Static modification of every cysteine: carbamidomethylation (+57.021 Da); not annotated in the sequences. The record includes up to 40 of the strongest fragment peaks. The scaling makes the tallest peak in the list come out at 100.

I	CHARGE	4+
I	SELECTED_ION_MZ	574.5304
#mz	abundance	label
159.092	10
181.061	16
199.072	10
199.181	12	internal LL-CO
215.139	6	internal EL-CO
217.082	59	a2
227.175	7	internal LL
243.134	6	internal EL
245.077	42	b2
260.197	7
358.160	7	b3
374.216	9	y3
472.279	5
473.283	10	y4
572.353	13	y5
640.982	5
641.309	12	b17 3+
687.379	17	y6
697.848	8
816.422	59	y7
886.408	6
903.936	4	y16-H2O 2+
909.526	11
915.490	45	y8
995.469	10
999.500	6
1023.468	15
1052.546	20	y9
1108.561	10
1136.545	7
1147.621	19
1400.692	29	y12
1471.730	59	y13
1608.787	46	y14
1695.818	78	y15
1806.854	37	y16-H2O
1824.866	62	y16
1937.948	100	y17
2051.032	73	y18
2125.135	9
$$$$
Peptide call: DELLESHAGQYHVEDVVQAR
Confidence: 0.99
Lower-ranked matches: none
Molecular formula: C98H151N29O35 | Monoisotopic mass: 2294.0927 Da | Share of listed intensity explained: 84% | Protein match: Condensin complex subunit 1 (LOC113499036, A0A7E5W3F9) | Protein positions: 13-32 | Residues the ladder does not order: D1-E2, G9-Y11, Q18-R20

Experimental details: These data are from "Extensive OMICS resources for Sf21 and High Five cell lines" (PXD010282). Species in the dataset: Spodoptera frugiperda and Trichoplusia ni. Sample conditions: strain: High Five; material: cells; extract: tryptic peptides, high pH reversed-phase prefractionated; method: MaxQuant Andromeda peak list, HCD FTMS. Cleaved with trypsin. The peak lists were processed by MaxQuant, which moves fragments of known charge to their 1+ m/z.